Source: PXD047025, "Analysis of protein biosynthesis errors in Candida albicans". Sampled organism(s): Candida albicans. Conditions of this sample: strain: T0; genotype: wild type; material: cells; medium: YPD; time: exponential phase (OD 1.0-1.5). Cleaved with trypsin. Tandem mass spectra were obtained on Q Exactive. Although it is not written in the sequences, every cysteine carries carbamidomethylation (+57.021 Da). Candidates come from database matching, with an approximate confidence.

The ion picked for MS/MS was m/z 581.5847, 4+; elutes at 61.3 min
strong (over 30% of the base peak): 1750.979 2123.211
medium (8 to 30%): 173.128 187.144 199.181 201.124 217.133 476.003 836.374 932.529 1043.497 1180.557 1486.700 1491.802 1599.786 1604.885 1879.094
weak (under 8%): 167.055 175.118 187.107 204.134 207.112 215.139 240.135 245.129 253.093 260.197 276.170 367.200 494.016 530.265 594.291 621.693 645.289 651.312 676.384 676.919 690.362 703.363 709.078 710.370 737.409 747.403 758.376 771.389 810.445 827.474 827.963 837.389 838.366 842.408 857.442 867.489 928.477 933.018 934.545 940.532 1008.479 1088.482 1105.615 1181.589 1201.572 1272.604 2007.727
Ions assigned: 260.197 -> y2 | 187.144 -> y3 2+ | 676.919 -> y12 2+ | 827.474 -> y14 2+ | 1750.979 -> y15 | 1879.094 -> y16 | 2123.211 -> y18 | 1105.615 -> y19 2+ | 737.409 -> y19 3+ | 201.124 -> b2 | 867.489 -> y15-NH3 2+ | 173.128 -> a2 | 217.133 -> int. PF-CO | 245.129 -> int. PF | 276.170 -> int. FK
Sequence: LSPFKPWDGKDAERLPILIK
Match confidence: highly likely, 90%
Close rivals: none
Elemental formula: C110H175N27O28 | Explained intensity: 48% | Bond coverage: 8 of 19 | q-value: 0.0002 | Species: Candida albicans | Observed mass: 2322.310 Da | Residues the ladder does not order: P3-F4, W7-D8, G9-I17, I19-K20